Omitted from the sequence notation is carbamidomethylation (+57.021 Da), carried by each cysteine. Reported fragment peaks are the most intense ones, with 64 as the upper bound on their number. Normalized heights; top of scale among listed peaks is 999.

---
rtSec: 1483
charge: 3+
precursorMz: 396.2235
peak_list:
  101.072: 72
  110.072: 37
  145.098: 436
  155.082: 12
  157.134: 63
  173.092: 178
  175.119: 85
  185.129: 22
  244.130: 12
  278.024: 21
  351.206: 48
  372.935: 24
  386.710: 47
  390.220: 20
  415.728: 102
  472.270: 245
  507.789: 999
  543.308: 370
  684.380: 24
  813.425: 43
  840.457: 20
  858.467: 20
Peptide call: TAALEQLRER - confident, 99%
Modified residues: none | Formula: C49H87N17O17 | Monoisotopic mass: 1185.6466 Da | From protein: AT-rich interactive domain-containing protein 3B (ARID3B, Q8IVW6) | Residues: 418-427 | Precursor neutral mass: 1185.649 Da | Stretches of unproven order: Q6-E9
Fragment assignments: 507.789 = y8^2+, 145.098 = a2, 543.308 = y9^2+, 472.270 = y7^2+, 173.092 = b2, 415.728 = y6^2+, 175.119 = y1, 101.072 = immonium Q, 157.134 = AL-28 internal, 351.206 = y5^2+, 813.425 = y6-17, 684.380 = y5-17, 185.129 = AL internal, 390.220 = precursor-18^3+, 244.130 = b3, 155.082 = b2-18

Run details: The material is from Homo sapiens. Conditions of this sample: strain: U2OS; material: cells; method: Q Exactive HF; fraction: F3. The digesting enzyme was trypsin. Fragmented using HCD.